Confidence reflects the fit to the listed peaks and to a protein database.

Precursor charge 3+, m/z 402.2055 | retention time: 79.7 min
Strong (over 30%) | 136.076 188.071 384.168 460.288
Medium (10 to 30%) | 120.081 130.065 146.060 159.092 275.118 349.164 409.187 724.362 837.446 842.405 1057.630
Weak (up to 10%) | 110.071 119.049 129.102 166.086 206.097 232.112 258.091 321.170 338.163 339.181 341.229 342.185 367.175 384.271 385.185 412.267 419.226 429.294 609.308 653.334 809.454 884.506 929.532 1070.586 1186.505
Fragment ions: imm. H (110.071), imm. Y (136.076), imm. W (159.092), b7^2 (419.226), b6 (724.362), a7 (809.454), b7 (837.446)
Possible peptides: {"KTHLEDLYW": "good, 90%"}
Molecular formula: C57H81N13O16 | Calculated mass: 1203.5924 Da | Precursor mass error: +1.9 ppm | Explained intensity: 22% | Bond coverage: 2 of 8

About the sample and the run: The sample is from Homo sapiens. Recorded for this sample: material: primary tumor tissue (colon); clinical group: colorectal adenocarcinoma; extract: HLA class I peptides (W6/32 immunoprecipitation). Measurement was carried out with no protease digestion. Acquisition instrument: Orbitrap Ascend.